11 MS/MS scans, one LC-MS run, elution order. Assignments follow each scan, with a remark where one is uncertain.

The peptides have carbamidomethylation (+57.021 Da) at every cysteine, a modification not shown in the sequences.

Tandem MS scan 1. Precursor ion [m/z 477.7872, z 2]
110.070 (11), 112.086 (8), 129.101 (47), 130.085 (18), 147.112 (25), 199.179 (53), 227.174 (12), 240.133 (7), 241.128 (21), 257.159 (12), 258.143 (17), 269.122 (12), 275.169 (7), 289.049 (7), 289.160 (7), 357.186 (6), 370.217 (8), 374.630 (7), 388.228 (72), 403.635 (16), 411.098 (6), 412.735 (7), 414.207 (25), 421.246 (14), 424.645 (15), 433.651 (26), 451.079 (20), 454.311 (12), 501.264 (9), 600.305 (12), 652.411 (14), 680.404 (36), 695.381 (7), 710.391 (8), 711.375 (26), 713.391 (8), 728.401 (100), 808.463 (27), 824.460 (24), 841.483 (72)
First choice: ILARPEQK - 99%
Elemental formula: C42H75N13O12
Calculated monoisotopic mass: 953.5658 Da
Order taken from the database: A3-R4, P5-E6
Fragment ions:
110.070 11 unassigned
112.086 8 imm(R-NH3)
129.101 47 y1-H2O
130.085 18 y1-NH3
147.112 25 y1
199.179 53 a2
227.174 12 b2
240.133 7 unassigned
241.128 21 unassigned
257.159 12 y2-H2O
258.143 17 y2-NH3
269.122 12 unassigned
275.169 7 y2
289.049 7 unassigned
289.160 7 unassigned
357.186 6 unassigned
370.217 8 unassigned
374.630 7 unassigned
388.228 72 unassigned
403.635 16 unassigned
411.098 6 unassigned
412.735 7 y7-NH3++
414.207 25 unassigned
421.246 14 y7++
424.645 15 unassigned
433.651 26 unassigned
451.079 20 unassigned
454.311 12 b4
501.264 9 y4
600.305 12 unassigned
652.411 14 a6
680.404 36 b6
695.381 7 unassigned
710.391 8 y6-H2O
711.375 26 y6-NH3
713.391 8 unassigned
728.401 100 y6
808.463 27 b7
824.460 24 y7-NH3
841.483 72 y7

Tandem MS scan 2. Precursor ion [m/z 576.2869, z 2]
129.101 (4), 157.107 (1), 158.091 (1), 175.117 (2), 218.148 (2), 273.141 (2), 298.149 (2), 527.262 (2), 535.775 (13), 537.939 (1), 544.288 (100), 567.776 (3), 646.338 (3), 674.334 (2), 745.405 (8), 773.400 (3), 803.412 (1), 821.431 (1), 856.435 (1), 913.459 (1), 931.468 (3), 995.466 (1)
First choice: RQNQFVM(ox)GR - 90%
Elemental formula: C47H78N18O14S
Calculated monoisotopic mass: 1150.5666 Da
Order taken from the database: Q2-Q4, M7-G8
Fragment ions:
129.101 4 unassigned
157.107 1 y1-H2O
158.091 1 y1-NH3
175.117 2 y1
218.148 2 unassigned
273.141 2 unassigned
298.149 2 unassigned
527.262 2 b4
535.775 13 unassigned
537.939 1 unassigned
544.288 100 prec-CH4SO++
567.776 3 prec-NH3++
646.338 3 a5
674.334 2 b5
745.405 8 a6
773.400 3 b6
803.412 1 y7-CH4SO
821.431 1 unassigned
856.435 1 b7-CH4SO
913.459 1 b8-CH4SO
931.468 3 y8-CH4SO
995.466 1 y8

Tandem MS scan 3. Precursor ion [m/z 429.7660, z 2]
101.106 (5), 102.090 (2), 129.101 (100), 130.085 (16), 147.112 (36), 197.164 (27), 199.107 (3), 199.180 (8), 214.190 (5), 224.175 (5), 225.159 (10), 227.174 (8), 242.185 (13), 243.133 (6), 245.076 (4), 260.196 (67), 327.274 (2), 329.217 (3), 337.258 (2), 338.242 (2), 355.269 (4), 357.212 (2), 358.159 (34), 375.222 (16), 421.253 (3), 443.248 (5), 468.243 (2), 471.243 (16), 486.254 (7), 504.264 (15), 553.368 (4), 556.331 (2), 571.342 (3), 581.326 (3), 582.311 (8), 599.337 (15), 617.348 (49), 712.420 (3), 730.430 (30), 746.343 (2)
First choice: KIIEDLK - 99%
Elemental formula: C39H71N9O12
Calculated monoisotopic mass: 857.5222 Da
Order taken from the database: none
Fragment ions:
101.106 5 a1
102.090 2 unassigned
129.101 100 y1-H2O
130.085 16 y1-NH3
147.112 36 y1
197.164 27 unassigned
199.107 3 unassigned
199.180 8 int II-CO
214.190 5 a2
224.175 5 b2-H2O
225.159 10 b2-NH3
227.174 8 int II
242.185 13 b2
243.133 6 int IE
245.076 4 int ED
260.196 67 y2
327.274 2 a3
329.217 3 unassigned
337.258 2 b3-H2O
338.242 2 b3-NH3
355.269 4 b3
357.212 2 y3-H2O
358.159 34 int IED
375.222 16 y3
421.253 3 prec-NH3++
443.248 5 unassigned
468.243 2 unassigned
471.243 16 int IIED
486.254 7 y4-H2O
504.264 15 y4
553.368 4 unassigned
556.331 2 unassigned
571.342 3 a5
581.326 3 b5-H2O
582.311 8 b5-NH3
599.337 15 b5
617.348 49 y5
712.420 3 b6
730.430 30 y6
746.343 2 unassigned

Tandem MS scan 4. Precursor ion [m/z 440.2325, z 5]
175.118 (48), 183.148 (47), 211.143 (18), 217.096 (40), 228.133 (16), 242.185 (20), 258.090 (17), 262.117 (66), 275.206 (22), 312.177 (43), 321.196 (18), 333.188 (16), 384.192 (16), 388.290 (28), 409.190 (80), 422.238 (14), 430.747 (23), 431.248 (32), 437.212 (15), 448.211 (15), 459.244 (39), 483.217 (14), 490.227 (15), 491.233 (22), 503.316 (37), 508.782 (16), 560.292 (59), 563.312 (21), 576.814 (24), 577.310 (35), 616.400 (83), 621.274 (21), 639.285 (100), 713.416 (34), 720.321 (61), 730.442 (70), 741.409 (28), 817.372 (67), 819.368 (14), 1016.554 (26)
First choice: QNKELVHLAHPLPCTFHR - 90%
Elemental formula: C98H153N31O25S
Calculated monoisotopic mass: 2196.1375 Da
Order taken from the database: Q1-L12
Fragment ions:
175.118 48 y1
183.148 47 unassigned
211.143 18 unassigned
217.096 40 unassigned
228.133 16 unassigned
242.185 20 unassigned
258.090 17 unassigned
262.117 66 unassigned
275.206 22 unassigned
312.177 43 y2
321.196 18 unassigned
333.188 16 unassigned
384.192 16 unassigned
388.290 28 unassigned
409.190 80 y6++
422.238 14 unassigned
430.747 23 unassigned
431.248 32 unassigned
437.212 15 unassigned
448.211 15 unassigned
459.244 39 y3
483.217 14 b4-NH3
490.227 15 unassigned
491.233 22 unassigned
503.316 37 unassigned
508.782 16 b9-NH3++
560.292 59 y4
563.312 21 unassigned
576.814 24 b10-H2O++
577.310 35 b10-NH3++
616.400 83 unassigned
621.274 21 unassigned
639.285 100 unassigned
713.416 34 unassigned
720.321 61 y5
730.442 70 unassigned
741.409 28 unassigned
817.372 67 y6
819.368 14 unassigned
1016.554 26 b9-NH3

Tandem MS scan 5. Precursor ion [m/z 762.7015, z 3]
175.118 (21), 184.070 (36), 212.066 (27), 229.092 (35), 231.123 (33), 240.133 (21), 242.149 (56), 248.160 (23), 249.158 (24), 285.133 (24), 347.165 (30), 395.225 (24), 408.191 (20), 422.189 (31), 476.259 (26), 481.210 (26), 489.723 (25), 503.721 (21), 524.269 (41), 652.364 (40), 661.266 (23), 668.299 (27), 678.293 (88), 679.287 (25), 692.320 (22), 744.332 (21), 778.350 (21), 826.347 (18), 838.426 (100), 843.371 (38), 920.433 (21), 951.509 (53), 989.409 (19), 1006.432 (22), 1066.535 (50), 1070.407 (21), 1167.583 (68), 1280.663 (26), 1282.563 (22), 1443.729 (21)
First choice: NNSDKHFYITDLGEKEFTK - 99%
Elemental formula: C102H152N26O34
Calculated monoisotopic mass: 2285.0964 Da
Order taken from the database: S3-F7, G13-E14, T18-K19
Fragment ions:
175.118 21 unassigned
184.070 36 unassigned
212.066 27 b2-NH3
229.092 35 b2
231.123 33 unassigned
240.133 21 unassigned
242.149 56 unassigned
248.160 23 y2
249.158 24 unassigned
285.133 24 int HF
347.165 30 unassigned
395.225 24 y3
408.191 20 unassigned
422.189 31 b7++
476.259 26 y8++
481.210 26 unassigned
489.723 25 unassigned
503.721 21 b8++
524.269 41 y4
652.364 40 y5
661.266 23 unassigned
668.299 27 b11++
678.293 88 b6-H2O
679.287 25 unassigned
692.320 22 unassigned
744.332 21 unassigned
778.350 21 unassigned
826.347 18 b7-NH3
838.426 100 y7
843.371 38 b7
920.433 21 unassigned
951.509 53 y8
989.409 19 b8-NH3
1006.432 22 b8
1066.535 50 y9
1070.407 21 unassigned
1167.583 68 y10
1280.663 26 y11
1282.563 22 unassigned
1443.729 21 y12

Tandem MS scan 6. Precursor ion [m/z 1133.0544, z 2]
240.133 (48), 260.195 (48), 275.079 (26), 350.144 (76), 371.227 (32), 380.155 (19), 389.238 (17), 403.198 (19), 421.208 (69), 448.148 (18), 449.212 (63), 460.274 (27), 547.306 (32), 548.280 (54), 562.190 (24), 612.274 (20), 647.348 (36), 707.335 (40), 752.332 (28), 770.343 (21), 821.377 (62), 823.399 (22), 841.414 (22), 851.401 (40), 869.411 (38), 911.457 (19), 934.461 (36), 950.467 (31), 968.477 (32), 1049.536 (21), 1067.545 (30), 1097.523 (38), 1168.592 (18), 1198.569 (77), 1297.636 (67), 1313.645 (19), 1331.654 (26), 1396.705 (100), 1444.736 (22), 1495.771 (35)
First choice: EKYPDHVVVTYINCSAEIK - 99%
Elemental formula: C101H157N25O32S
Calculated monoisotopic mass: 2264.1147 Da
Order taken from the database: E1-Y3, P4-H6, I18-K19
Fragment ions:
240.133 48 b2-H2O
260.195 48 y2
275.079 26 int NC
350.144 76 int PDH
371.227 32 y3-H2O
380.155 19 unassigned
389.238 17 y3
403.198 19 b3-H2O
421.208 69 b3
448.148 18 int CSAE
449.212 63 int PDHV
460.274 27 y4
547.306 32 y5
548.280 54 int PDHVV
562.190 24 unassigned
612.274 20 unassigned
647.348 36 int PDHVVV
707.335 40 y6
752.332 28 b6-H2O
770.343 21 b6
821.377 62 y7
823.399 22 unassigned
841.414 22 a7
851.401 40 b7-H2O
869.411 38 b7
911.457 19 unassigned
934.461 36 y8
950.467 31 b8-H2O
968.477 32 b8
1049.536 21 b9-H2O
1067.545 30 b9
1097.523 38 y9
1168.592 18 b10
1198.569 77 y10
1297.636 67 y11
1313.645 19 b11-H2O
1331.654 26 b11
1396.705 100 y12
1444.736 22 b12
1495.771 35 y13

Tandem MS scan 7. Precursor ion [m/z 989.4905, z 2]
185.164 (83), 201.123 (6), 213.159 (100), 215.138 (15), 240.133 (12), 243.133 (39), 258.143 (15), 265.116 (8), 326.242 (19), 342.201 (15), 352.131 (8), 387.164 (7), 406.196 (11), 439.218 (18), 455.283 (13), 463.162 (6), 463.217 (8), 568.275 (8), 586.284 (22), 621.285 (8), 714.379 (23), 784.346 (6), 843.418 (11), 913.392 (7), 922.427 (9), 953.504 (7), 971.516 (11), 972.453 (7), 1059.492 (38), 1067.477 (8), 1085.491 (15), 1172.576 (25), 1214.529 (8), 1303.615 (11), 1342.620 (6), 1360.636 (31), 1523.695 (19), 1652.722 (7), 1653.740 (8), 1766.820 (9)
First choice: IVLEYGMLSEEKFYEK - 99%
Elemental formula: C92H140N18O28S
Calculated monoisotopic mass: 1976.9805 Da
Order taken from the database: I1-V2, Y14-K16
Fragment ions:
185.164 83 a2
201.123 6 int LS
213.159 100 b2
215.138 15 int LE-CO
240.133 12 unassigned
243.133 39 int LE
258.143 15 y2-H2O
265.116 8 unassigned
326.242 19 b3
342.201 15 int VLE
352.131 8 int YGM
387.164 7 unassigned
406.196 11 int LEY
439.218 18 y3
455.283 13 b4
463.162 6 unassigned
463.217 8 int LEYG
568.275 8 y4-H2O
586.284 22 y4
621.285 8 unassigned
714.379 23 y5
784.346 6 unassigned
843.418 11 y6
913.392 7 unassigned
922.427 9 unassigned
953.504 7 unassigned
971.516 11 unassigned
972.453 7 y7
1059.492 38 y8
1067.477 8 unassigned
1085.491 15 unassigned
1172.576 25 y9
1214.529 8 unassigned
1303.615 11 y10
1342.620 6 y11-H2O
1360.636 31 y11
1523.695 19 y12
1652.722 7 unassigned
1653.740 8 unassigned
1766.820 9 unassigned

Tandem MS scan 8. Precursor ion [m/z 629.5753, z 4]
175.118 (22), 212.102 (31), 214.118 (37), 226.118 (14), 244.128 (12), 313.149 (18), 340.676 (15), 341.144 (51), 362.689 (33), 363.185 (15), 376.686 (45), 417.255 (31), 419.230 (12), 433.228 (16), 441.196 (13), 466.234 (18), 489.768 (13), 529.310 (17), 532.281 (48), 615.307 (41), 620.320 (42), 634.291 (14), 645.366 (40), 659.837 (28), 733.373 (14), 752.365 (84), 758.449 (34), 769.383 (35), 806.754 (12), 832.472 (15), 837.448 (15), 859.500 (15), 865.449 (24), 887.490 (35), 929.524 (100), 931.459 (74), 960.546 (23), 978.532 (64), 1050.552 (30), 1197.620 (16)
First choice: TDRIEHILPNEFYELIDKNR - 99%
Elemental formula: C112H175N31O35
Calculated monoisotopic mass: 2514.2867 Da
Order taken from the database: T1-E5, P9-E11, K18-N19
Fragment ions:
175.118 22 y1
212.102 31 int PN
214.118 37 unassigned
226.118 14 unassigned
244.128 12 int DK
313.149 18 unassigned
340.676 15 unassigned
341.144 51 int PNE
362.689 33 unassigned
363.185 15 unassigned
376.686 45 b6++
417.255 31 y3
419.230 12 unassigned
433.228 16 b7++
441.196 13 unassigned
466.234 18 unassigned
489.768 13 b8++
529.310 17 unassigned
532.281 48 y4
615.307 41 b5
620.320 42 unassigned
634.291 14 unassigned
645.366 40 y5
659.837 28 b11++
733.373 14 b12++
752.365 84 b6
758.449 34 y6
769.383 35 y12++
806.754 12 unassigned
832.472 15 unassigned
837.448 15 a7
859.500 15 unassigned
865.449 24 b7
887.490 35 y7
929.524 100 unassigned
931.459 74 unassigned
960.546 23 unassigned
978.532 64 b8
1050.552 30 y8
1197.620 16 y9

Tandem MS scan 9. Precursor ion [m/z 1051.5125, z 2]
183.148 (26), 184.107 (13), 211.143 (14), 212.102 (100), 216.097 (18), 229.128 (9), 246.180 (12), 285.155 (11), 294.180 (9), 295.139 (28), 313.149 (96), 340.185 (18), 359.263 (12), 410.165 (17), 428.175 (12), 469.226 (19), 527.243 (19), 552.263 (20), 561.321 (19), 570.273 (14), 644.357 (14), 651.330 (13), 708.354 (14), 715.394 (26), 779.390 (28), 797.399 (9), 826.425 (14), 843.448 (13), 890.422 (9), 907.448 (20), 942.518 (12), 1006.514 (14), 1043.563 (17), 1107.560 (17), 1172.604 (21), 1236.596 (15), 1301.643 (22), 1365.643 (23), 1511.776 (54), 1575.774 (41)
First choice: VDPNTPIEETVQAM(ox)SDLVK - 99%
Elemental formula: C89H148N22O34S
Calculated monoisotopic mass: 2101.0249 Da
Order taken from the database: V1-T5, P6-I7, S15-D16, V18-K19
Fragment ions:
183.148 26 unassigned
184.107 13 unassigned
211.143 14 unassigned
212.102 100 unassigned
216.097 18 unassigned
229.128 9 unassigned
246.180 12 y2
285.155 11 unassigned
294.180 9 unassigned
295.139 28 int PNT-H2O
313.149 96 int PNT
340.185 18 int PIE
359.263 12 y3
410.165 17 unassigned
428.175 12 int DPNT
469.226 19 int PIEE
527.243 19 b5
552.263 20 unassigned
561.321 19 y5
570.273 14 int PIEET
644.357 14 y6-CH4SO
651.330 13 unassigned
708.354 14 y6
715.394 26 y7-CH4SO
779.390 28 y7
797.399 9 unassigned
826.425 14 unassigned
843.448 13 y8-CH4SO
890.422 9 y8-NH3
907.448 20 y8
942.518 12 y9-CH4SO
1006.514 14 y9
1043.563 17 y10-CH4SO
1107.560 17 y10
1172.604 21 y11-CH4SO
1236.596 15 y11
1301.643 22 y12-CH4SO
1365.643 23 y12
1511.776 54 y14-CH4SO
1575.774 41 y14

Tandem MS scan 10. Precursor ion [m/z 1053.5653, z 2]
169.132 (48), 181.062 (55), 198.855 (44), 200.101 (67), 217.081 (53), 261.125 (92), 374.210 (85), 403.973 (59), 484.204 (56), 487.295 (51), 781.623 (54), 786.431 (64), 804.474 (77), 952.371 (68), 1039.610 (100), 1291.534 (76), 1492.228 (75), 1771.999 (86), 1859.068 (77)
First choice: IM(ox)LLAQSYMPAQEIQILK - 60%
Fragment ions:
169.132 48 unassigned
181.062 55 unassigned
198.855 44 unassigned
200.101 67 unassigned
217.081 53 unassigned
261.125 92 b2
374.210 85 b3
403.973 59 unassigned
484.204 56 unassigned
487.295 51 b4
781.623 54 unassigned
786.431 64 unassigned
804.474 77 unassigned
952.371 68 unassigned
1039.610 100 y9
1291.534 76 unassigned
1492.228 75 unassigned
1771.999 86 unassigned
1859.068 77 unassigned

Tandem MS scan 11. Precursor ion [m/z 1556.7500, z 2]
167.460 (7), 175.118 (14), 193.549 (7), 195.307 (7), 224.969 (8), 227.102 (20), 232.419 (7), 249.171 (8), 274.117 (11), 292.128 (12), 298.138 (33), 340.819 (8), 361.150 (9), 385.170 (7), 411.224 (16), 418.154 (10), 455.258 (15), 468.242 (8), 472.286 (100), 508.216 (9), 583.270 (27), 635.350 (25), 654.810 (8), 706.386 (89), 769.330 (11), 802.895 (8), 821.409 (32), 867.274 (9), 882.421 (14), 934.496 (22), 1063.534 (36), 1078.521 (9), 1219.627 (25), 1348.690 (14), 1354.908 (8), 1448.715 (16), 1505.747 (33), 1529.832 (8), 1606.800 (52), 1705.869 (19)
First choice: FSGFSPEALGDGELVTGTQGVELDAYPSLR - 90%
Elemental formula: C138H210N34O48
Calculated monoisotopic mass: 3111.5037 Da
Order taken from the database: F1-G3, F4-L14, G17-Q19, G20-V21, P27-L29
Fragment ions:
167.460 7 unassigned
175.118 14 y1
193.549 7 unassigned
195.307 7 unassigned
224.969 8 unassigned
227.102 20 int PE
232.419 7 unassigned
249.171 8 unassigned
274.117 11 b3-H2O
292.128 12 b3
298.138 33 int PEA
340.819 8 unassigned
361.150 9 unassigned
385.170 7 int SPEA
411.224 16 int PEAL
418.154 10 unassigned
455.258 15 y4-NH3
468.242 8 int PEALG
472.286 100 y4
508.216 9 b5-H2O
583.270 27 int PEALGD
635.350 25 y5
654.810 8 unassigned
706.386 89 y6
769.330 11 unassigned
802.895 8 unassigned
821.409 32 y7
867.274 9 unassigned
882.421 14 unassigned
934.496 22 y8
1063.534 36 y9
1078.521 9 unassigned
1219.627 25 y11
1348.690 14 unassigned
1354.908 8 unassigned
1448.715 16 unassigned
1505.747 33 y14
1529.832 8 unassigned
1606.800 52 y15
1705.869 19 y16

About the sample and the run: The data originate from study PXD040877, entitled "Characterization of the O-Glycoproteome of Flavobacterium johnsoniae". Organism of origin: Flavobacterium johnsoniae UW101. Sample details: strain: UW101; material: soluble fraction; extract: SDS-PAGE gel bands, trypsin digest. Protease for the digest: trypsin. The instrument was Orbitrap Fusion Lumos.